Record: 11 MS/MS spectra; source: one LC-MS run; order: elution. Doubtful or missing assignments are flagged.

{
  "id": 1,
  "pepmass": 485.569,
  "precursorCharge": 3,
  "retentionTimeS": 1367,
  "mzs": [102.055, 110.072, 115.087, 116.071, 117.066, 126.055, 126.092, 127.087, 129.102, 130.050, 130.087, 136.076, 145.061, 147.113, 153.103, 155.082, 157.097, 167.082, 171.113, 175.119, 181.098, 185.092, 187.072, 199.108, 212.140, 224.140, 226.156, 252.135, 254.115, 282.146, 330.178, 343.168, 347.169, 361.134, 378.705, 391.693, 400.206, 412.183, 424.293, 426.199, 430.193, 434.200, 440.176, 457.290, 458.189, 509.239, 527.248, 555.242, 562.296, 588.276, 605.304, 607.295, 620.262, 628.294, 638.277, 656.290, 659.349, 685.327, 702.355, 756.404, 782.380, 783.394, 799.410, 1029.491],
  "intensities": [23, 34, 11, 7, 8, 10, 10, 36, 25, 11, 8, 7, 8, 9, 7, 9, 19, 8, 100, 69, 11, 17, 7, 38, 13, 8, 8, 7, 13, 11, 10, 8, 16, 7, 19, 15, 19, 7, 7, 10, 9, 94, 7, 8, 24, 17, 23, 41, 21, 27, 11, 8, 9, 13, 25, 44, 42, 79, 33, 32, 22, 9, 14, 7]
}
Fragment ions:
175.119  y1 +R
347.169  y3 +GD
434.200  y4 +S
605.304  y5 +K(carb)
702.355  y6 +P
799.410  y7 +P
400.206  y7++
199.108  b2 +TP
527.248  b6
656.290  b7 +E
588.276  y5-NH3
685.327  y6-NH3
343.168  y6-NH3++
782.380  y7-NH3
391.693  y7-NH3++
181.098  b2-H2O
509.239  b6-H2O
638.277  b7-H2O
171.113  a2
628.294  a7
117.066  internal SG-CO
145.061  internal SG
157.097  internal PS-CO
167.082  internal PS-H2O
185.092  internal PS
187.072  internal GE
282.146  internal PPS
361.134  internal SSGE
426.199  internal PPSSG
458.189  internal PSSGE
555.242  internal PPSSGE
102.055  Imm-E
Top hit: TPPSSGEPPK(carb)SGDR
Estimated probability: 90%
Competing matches: none
Calculated mass: 1453.6797 Da
Protein: Microtubule-associated protein tau (MAPT, P10636)
Position in protein: 498-511
Protein's organism: Homo sapiens

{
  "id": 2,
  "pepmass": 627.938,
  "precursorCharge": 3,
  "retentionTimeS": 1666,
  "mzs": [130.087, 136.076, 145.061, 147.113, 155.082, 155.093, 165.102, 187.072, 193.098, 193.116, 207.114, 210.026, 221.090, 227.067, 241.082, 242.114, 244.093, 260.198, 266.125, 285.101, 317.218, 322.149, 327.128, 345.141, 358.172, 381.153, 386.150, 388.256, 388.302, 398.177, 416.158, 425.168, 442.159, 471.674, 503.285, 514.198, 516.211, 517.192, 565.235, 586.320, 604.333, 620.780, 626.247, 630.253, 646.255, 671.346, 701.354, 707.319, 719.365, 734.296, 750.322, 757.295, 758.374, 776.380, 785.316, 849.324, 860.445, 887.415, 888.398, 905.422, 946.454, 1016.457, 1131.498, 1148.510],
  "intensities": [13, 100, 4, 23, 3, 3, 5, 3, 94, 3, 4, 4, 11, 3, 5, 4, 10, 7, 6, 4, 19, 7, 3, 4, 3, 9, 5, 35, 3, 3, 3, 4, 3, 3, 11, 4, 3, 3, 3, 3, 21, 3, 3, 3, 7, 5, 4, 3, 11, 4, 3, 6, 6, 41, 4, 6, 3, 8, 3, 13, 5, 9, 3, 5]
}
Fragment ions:
147.113  y1 +K
260.198  y2 +L
317.218  y3 +G
388.256  y4 +A
503.285  y5 +D
604.333  y6 +T
719.365  y7 +D
776.380  y8 +G
905.422  y9 +E
1148.510  y11 +DQ
707.319  y13++ +HQ
221.090  b2 +GY
734.296  b6
849.324  b7 +D
425.168  b7++
130.087  y1-NH3
586.320  y6-H2O
701.354  y7-H2O
758.374  y8-H2O
887.415  y9-H2O
888.398  y9-NH3
1016.457  y10-NH3
416.158  b7-H2O++
193.098  a2
187.072  internal EG
244.093  internal QD
266.125  internal HQ
285.101  internal M(ox)H
345.141  internal TDAG
381.153  internal HQD
386.150  internal TM(ox)H
136.076  Imm-Y
Top hit: GYTM(ox)HQDQEGDTDAGLK
Estimated probability: 99%
Competing matches: none
Calculated mass: 1880.7847 Da
Protein: Microtubule-associated protein tau (MAPT, P10636)
Position in protein: 28-44
Protein's organism: Homo sapiens
Termini: one end was not made by the enzyme

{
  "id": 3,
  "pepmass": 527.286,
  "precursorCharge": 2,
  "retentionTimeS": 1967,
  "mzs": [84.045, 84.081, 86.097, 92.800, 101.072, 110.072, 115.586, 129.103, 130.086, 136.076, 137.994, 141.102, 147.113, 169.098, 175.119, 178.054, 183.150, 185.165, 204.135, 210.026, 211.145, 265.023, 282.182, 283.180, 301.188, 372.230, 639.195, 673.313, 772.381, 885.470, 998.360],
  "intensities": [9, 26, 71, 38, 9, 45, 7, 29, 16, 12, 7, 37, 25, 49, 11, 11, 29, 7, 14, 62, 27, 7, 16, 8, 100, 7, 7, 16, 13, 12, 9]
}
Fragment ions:
147.113  y1 +K
204.135  y2 +G
301.188  y3 +P
673.313  y7
772.381  y8 +V
885.470  y9 +L
169.098  b2 +AP
282.182  b3 +L
129.103  y1-H2O
130.086  y1-NH3
141.102  a2
183.150  internal PL-CO
211.145  internal PL
84.045  Imm-E-H2O
84.081  Imm-K-NH3
86.097  Imm-L/I
Top hit: APLVDEGAPGK
Estimated probability: 99%
Competing matches: none
Calculated mass: 1052.5502 Da
Protein: Microtubule-associated protein tau (MAPT, P10636)
Position in protein: 77-87
Protein's organism: Homo sapiens
Termini: one end was not made by the enzyme

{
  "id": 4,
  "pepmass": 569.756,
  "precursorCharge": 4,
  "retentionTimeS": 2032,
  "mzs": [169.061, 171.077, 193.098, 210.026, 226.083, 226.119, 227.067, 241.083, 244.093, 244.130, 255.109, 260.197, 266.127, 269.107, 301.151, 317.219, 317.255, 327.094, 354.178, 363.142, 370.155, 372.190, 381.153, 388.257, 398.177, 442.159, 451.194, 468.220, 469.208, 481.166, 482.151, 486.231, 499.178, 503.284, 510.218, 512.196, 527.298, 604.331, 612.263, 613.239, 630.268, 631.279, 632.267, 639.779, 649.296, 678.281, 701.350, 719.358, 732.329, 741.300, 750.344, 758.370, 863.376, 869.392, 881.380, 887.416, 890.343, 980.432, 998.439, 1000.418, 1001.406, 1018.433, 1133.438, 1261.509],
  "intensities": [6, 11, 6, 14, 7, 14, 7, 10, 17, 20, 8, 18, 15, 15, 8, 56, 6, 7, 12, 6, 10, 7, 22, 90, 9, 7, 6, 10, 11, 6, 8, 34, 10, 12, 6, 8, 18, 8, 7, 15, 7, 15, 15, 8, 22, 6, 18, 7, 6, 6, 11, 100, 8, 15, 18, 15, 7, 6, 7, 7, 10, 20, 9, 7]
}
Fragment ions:
260.197  y2 +LK
317.219  y3 +G
388.257  y4 +A
503.284  y5 +D
604.331  y6 +T
701.350  y7 +D(-h2o)
758.370  y8 +G
887.416  y9 +E
244.130  b2 +KD
372.190  b3 +Q
486.231  b5 +GG
649.296  b6 +Y
750.344  b7 +T
881.380  b8 +M
1018.433  b9 +H
869.392  y9-H2O
998.439  y10-NH3
226.119  b2-H2O
354.178  b3-H2O
468.220  b5-H2O
469.208  b5-NH3
632.267  b6-NH3
732.329  b7-H2O
863.376  b8-H2O
1001.406  b9-NH3
244.093  internal DQ
266.127  internal HQ
269.107  internal MH
370.155  internal TMH
381.153  internal HQD
512.196  internal MHQD
Top hit: KDQGGYTMHQDQEGD(-h2o)TDAGLK
Estimated probability: 80%
Competing matches: none

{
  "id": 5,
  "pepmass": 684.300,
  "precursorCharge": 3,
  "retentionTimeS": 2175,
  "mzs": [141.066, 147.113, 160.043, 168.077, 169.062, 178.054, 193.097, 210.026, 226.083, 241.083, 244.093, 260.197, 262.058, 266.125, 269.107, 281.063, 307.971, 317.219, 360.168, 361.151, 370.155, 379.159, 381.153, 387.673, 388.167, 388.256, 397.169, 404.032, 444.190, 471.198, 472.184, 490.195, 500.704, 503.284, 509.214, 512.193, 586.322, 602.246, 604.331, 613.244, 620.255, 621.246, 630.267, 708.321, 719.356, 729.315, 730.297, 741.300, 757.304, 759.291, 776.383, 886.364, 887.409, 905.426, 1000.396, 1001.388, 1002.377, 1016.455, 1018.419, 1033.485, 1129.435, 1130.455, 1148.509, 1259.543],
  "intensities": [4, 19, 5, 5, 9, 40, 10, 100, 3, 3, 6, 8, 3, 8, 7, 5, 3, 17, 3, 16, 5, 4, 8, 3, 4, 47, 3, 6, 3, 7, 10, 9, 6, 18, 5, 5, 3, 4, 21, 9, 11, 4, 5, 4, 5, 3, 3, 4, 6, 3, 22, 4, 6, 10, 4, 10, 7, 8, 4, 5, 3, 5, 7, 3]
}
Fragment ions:
147.113  y1 +K
260.197  y2 +L
317.219  y3 +G
388.256  y4 +A
503.284  y5 +D
604.331  y6 +T
719.356  y7 +D
776.383  y8 +G
905.426  y9 +E
1033.485  y10 +Q
1148.509  y11 +D
388.167  b7++
586.322  y6-H2O
887.409  y9-H2O
1016.455  y10-NH3
1259.543  y12-NH3
168.077  b2-H2O
169.062  b2-NH3
226.083  b3-NH3
490.195  b5-NH3
620.255  b6-H2O
757.304  b7-H2O
379.159  b7-H2O++
1000.396  b9-H2O
1001.388  b9-NH3
500.704  b9-H2O++
1129.435  b10-NH3
244.093  internal QD
266.125  internal HQ
269.107  internal MH
370.155  internal TMH
381.153  internal HQD
397.169  internal MHQ
509.214  internal HQDQ
512.193  internal MHQD
Top hit: QGGYTMHQDQEGDTDAGLK
Estimated probability: 99%
Competing matches: none
Calculated mass: 2049.8698 Da
Protein: Microtubule-associated protein tau (MAPT, P10636)
Position in protein: 26-44
Protein's organism: Homo sapiens
Termini: one end was not made by the enzyme

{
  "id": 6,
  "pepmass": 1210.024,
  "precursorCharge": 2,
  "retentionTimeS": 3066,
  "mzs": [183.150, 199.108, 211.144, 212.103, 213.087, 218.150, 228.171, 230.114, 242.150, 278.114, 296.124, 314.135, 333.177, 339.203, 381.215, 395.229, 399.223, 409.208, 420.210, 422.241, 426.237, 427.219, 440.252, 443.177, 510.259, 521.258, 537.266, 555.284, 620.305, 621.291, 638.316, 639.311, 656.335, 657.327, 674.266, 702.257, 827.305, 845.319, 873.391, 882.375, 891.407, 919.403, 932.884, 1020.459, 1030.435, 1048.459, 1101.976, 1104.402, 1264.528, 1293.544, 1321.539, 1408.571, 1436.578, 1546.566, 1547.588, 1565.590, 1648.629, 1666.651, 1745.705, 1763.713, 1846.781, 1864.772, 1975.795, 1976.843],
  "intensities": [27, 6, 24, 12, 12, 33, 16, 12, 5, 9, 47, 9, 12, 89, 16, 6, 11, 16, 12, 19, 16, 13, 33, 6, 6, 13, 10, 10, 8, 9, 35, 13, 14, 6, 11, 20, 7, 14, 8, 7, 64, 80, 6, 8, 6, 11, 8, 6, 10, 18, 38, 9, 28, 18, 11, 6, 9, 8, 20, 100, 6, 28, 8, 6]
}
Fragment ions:
218.150  y2 +AK
333.177  y3 +D
420.210  y4 +S
521.258  y5 +T
919.403  y9
1048.459  y10 +E
1264.528  y12 +SE
1321.539  y13 +G
1436.578  y14 +D
1565.590  y15 +E
1666.651  y16 +T
1763.713  y17 +P
882.375  y17++
1864.772  y18 +T
932.884  y18++
1101.976  y21++ +PLQ
314.135  b3 +ESP
427.219  b4 +L
555.284  b5 +Q
656.335  b6 +T
1030.435  y10-H2O
1547.588  y15-H2O
1648.629  y16-H2O
1745.705  y17-H2O
1846.781  y18-H2O
1975.795  y19-NH3
296.124  b3-H2O
409.208  b4-H2O
537.266  b5-H2O
638.316  b6-H2O
639.311  b6-NH3
399.223  a4
183.150  internal PL-CO
199.108  internal TP
211.144  internal PL
212.103  internal QT-H2O
230.114  internal QT
242.150  internal LQ
339.203  internal PLQ
426.237  internal SPLQ
440.252  internal PLQT
443.177  internal PTED
Top hit: ESPLQTPTEDGSEEPGS(fo)ETSDAK
Estimated probability: 50%
Competing matches: ESPLQTPTEDGS(fo)EEPGSETSDAK, probability 25%

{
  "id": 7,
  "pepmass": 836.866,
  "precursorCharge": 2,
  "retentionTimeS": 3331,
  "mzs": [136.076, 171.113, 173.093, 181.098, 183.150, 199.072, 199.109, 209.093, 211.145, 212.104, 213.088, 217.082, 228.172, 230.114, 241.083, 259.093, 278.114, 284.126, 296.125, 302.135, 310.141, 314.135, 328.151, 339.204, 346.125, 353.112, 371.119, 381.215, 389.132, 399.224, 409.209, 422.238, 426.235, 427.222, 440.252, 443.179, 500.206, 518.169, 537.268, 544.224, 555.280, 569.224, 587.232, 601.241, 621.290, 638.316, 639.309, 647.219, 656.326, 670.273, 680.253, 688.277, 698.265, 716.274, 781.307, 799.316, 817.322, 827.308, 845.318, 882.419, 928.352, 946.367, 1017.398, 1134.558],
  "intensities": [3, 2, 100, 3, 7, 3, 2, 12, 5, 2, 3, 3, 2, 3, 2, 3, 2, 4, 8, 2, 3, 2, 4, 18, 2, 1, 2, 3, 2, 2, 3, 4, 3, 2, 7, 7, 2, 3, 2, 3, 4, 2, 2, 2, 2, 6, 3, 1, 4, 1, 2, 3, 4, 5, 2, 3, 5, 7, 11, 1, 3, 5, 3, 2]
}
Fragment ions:
173.093  y2 +PG
302.135  y3 +E
1017.398  y10
217.082  b2 +ES
314.135  b3 +P
427.222  b4 +L
555.280  b5 +Q
656.326  b6 +T
284.126  y3-H2O
199.072  b2-H2O
296.125  b3-H2O
409.209  b4-H2O
537.268  b5-H2O
638.316  b6-H2O
399.224  a4
171.113  internal TP-CO
181.098  internal TP-H2O
183.150  internal PL-CO
199.109  internal TP
211.145  internal PL
212.104  internal QT-H2O
230.114  internal QT
241.083  internal EE-H2O
259.093  internal EE
310.141  internal PTE-H2O
328.151  internal PTE
339.204  internal PLQ
346.125  internal TED
389.132  internal EDGS
426.235  internal SPLQ
440.252  internal PLQT
443.179  internal PTED
587.232  internal PTEDGS
Top hit: ESPLQTPTEDGSEEPG
Estimated probability: 90%
Competing matches: none
Calculated mass: 1671.7112 Da
Protein: Microtubule-associated protein tau (MAPT, P10636)
Position in protein: 45-60
Protein's organism: Homo sapiens
Termini: one end was not made by the enzyme

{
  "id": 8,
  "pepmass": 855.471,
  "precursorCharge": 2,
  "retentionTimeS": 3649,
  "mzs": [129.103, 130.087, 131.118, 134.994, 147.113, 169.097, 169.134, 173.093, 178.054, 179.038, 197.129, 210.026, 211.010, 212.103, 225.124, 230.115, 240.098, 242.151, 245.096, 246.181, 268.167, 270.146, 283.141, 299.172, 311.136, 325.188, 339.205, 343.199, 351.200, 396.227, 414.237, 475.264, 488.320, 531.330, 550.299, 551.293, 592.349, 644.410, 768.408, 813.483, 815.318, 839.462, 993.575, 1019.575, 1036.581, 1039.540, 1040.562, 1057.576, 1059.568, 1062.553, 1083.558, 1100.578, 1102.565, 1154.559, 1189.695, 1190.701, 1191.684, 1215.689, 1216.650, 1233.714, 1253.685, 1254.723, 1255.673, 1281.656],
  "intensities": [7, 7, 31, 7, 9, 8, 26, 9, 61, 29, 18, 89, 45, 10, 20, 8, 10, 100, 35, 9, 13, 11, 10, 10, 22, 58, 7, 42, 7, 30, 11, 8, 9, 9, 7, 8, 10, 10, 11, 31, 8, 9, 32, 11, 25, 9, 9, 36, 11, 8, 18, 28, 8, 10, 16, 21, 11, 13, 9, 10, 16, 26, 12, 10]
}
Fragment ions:
147.113  y1 +K
246.181  y2 +V
531.330  y4 +K(carb)N
644.410  y5 +L
1100.578  y9
242.151  b2 +LQ
343.199  b3 +T
414.237  b4 +A
129.103  y1-H2O
130.087  y1-NH3
839.462  y7-NH3
1036.581  y9-CH4SO
1083.558  y9-NH3
225.124  b2-NH3
325.188  b3-H2O
396.227  b4-H2O
592.349  b6-H2O
268.167  internal APV
270.146  internal TAP
Top hit: LQTAPVPM(ox)PDLK(carb)NVK
Estimated probability: 85%
Competing matches: none
Calculated mass: 1708.9182 Da
Protein: Microtubule-associated protein tau (MAPT, P10636)
Position in protein: 560-574
Protein's organism: Homo sapiens

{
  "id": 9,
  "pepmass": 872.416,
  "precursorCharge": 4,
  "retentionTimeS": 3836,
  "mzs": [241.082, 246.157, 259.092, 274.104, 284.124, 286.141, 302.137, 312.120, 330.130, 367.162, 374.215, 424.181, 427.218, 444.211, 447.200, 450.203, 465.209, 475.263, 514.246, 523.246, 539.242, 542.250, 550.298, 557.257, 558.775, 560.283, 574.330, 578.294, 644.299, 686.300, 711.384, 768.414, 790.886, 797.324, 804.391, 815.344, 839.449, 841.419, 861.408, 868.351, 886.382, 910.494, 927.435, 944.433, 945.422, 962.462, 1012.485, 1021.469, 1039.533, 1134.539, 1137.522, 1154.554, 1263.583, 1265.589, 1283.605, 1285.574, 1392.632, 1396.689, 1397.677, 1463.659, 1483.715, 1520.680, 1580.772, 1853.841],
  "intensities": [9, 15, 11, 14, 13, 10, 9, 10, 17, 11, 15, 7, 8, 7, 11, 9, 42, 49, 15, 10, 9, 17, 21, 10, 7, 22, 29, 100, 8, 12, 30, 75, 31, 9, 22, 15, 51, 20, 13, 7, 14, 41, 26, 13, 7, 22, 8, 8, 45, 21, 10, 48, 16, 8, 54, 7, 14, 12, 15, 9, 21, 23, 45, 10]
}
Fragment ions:
246.157  y2 +AR
374.215  y3 +Q
475.263  y4 +T
574.330  y5 +V
711.384  y6 +H
768.414  y7 +G
839.449  y8 +A
910.494  y9 +A
1039.533  y10 +E
1154.554  y11 +D
1283.605  y12 +E
1396.689  y13 +L
1483.715  y14 +S
1580.772  y15 +P
790.886  y15++
841.419  y16++ +T
1853.841  y18 +GD
927.435  y18++
1012.485  y20++ +GI
465.209  b4
578.294  b5 +I
804.391  b7 +PE
861.408  b8 +G
962.462  b9 +T
1134.539  b11 +TA
1263.583  b12 +E
1392.632  b13 +E
1463.659  b14 +A
1520.680  b15 +G
1137.522  y11-NH3
1265.589  y12-H2O
447.200  b4-H2O
560.283  b5-H2O
944.433  b9-H2O
523.246  b10-H2O++
558.775  b11-H2O++
550.298  a5
241.082  internal EE-H2O
259.092  internal EE
274.104  internal GDT
284.124  internal PEG
286.141  internal IGD
302.137  internal TAE
312.120  internal AEE-H2O
330.130  internal AEE
427.218  internal PSLE
542.250  internal PSLED
557.257  internal PEGTTA
Top hit: PHTEIPEGTTAEEAGIGDTPSLEDEAAGHVTQAR
Estimated probability: 95%
Competing matches: none
Calculated mass: 3485.6183 Da
Protein: Isoform Tau-C of Microtubule-associated protein tau (MAPT, P10636-5)
Position in protein: 93-126
Protein's organism: Homo sapiens
Termini: one end was not made by the enzyme

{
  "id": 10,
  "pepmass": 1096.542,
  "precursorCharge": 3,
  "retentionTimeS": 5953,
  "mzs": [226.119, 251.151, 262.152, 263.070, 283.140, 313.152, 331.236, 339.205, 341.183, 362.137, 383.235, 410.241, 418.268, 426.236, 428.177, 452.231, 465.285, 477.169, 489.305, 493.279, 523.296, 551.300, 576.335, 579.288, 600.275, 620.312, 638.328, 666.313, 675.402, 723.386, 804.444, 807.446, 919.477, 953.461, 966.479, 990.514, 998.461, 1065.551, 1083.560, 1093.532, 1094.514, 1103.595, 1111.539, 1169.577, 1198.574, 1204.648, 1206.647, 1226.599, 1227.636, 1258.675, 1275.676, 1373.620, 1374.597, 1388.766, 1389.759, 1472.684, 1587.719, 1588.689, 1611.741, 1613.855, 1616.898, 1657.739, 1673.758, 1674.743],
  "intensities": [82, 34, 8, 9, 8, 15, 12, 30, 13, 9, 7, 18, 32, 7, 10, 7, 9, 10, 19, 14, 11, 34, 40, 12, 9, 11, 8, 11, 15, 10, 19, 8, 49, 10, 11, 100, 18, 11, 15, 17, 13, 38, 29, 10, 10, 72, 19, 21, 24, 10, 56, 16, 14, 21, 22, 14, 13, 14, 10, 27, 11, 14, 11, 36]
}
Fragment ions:
331.236  y3 +LAK
418.268  y4 +S
489.305  y5 +A
576.335  y6 +S
675.402  y7 +V
804.444  y8 +E
919.477  y9 +D
990.514  y10 +A
1103.595  y11 +L
1204.648  y12 +T
1275.676  y13 +A
1388.766  y14 +L
1613.855  y16 +PQ
807.446  y16++
251.151  b2 +HL
452.231  b4 +SN
551.300  b5 +V
638.328  b6 +S
998.461  b10
1111.539  b11 +I
1373.620  b13 +DM(ox)
1472.684  b14 +V
1587.719  b15 +D
1674.743  b16 +S
1258.675  y13-NH3
620.312  b6-H2O
1093.532  b11-H2O
1094.514  b11-NH3
226.119  internal PQ
263.070  internal DM(ox)
313.152  internal SPQ
339.205  internal PQL
362.137  internal DM(ox)V
410.241  internal PQLA
426.236  internal SPQL
428.177  internal DSPQ
477.169  internal DM(ox)VD
1389.759  y14 M+1
Top hit: HLSNVSST(fo)GSIDM(ox)VDSPQLATLADEVSASLAK
Estimated probability: 35%
Competing matches: HLSNVSS(fo)TGSIDM(ox)VDSPQLATLADEVSASLAK, probability 25%; HLSNVSSTGS(fo)IDM(ox)VDSPQLATLADEVSASLAK, probability 25%
Protein: Microtubule-associated protein tau (MAPT, P10636)
Position in protein: 724-755
Protein's organism: Homo sapiens

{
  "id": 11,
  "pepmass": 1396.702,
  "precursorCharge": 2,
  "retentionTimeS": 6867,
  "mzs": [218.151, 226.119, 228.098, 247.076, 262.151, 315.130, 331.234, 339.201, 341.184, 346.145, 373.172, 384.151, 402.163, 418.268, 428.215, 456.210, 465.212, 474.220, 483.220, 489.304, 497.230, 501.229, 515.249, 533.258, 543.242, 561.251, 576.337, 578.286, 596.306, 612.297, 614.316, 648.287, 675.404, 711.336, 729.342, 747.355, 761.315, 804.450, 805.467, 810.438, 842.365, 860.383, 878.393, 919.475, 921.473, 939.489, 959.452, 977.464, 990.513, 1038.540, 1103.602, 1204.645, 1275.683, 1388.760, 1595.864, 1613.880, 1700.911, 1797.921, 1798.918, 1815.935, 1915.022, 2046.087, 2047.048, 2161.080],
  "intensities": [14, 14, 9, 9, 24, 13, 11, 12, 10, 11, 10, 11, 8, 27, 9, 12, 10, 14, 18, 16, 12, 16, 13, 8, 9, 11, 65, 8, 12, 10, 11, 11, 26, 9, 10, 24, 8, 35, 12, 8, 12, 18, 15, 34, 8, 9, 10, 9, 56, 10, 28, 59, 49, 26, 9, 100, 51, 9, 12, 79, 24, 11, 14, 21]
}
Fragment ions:
218.151  y2 +AK
331.234  y3 +L
418.268  y4 +S
489.304  y5 +A
576.337  y6 +S
675.404  y7 +V
804.450  y8 +E
919.475  y9 +D
990.513  y10 +A
1103.602  y11 +L
1204.645  y12 +T
1275.683  y13 +A
1388.760  y14 +L
1613.880  y16 +PQ
1700.911  y17 +S
1815.935  y18 +D
1915.022  y19 +V
2161.080  y21 +DM
747.355  b8
878.393  b9 +M
977.464  b10 +V
1595.864  y16-H2O
1797.921  y18-H2O
1798.918  y18-NH3
501.229  b6-H2O
614.316  b7-H2O
729.342  b8-H2O
860.383  b9-H2O
959.452  b10-H2O
226.119  internal PQ
247.076  internal DM
339.201  internal PQL
346.145  internal DMV
373.172  internal GSID
Top hit: VSSTGSIDMVDSPQLATLADEVSASLAK
Estimated probability: 99%
Competing matches: none
Calculated mass: 2791.3797 Da
Protein: Microtubule-associated protein tau (MAPT, P10636)
Position in protein: 728-755
Protein's organism: Homo sapiens
Termini: one end was not made by the enzyme

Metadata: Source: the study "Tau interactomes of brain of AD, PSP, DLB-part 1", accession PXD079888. Species of origin: Homo sapiens. Misfolded tau aggregates were immunoprecipitated from postmortem brain of patients with Alzheimer's disease, progressive supranuclear palsy and dementia with Lewy bodies to compare disease-specific tau interactomes. PBS-soluble and sarkosyl-soluble brain fractions were pulled down with the misfolded-tau antibody T18 and quantified by label-free LC-MS/MS, with each sample injected twice. The sample: material: postmortem brain; clinical group: dementia with Lewy bodies; treatment: pull-down with T18 anti-misfolded tau antibody. The digesting enzyme was trypsin. Spectra were acquired by HCD fragmentation; the instrument was Q Exactive.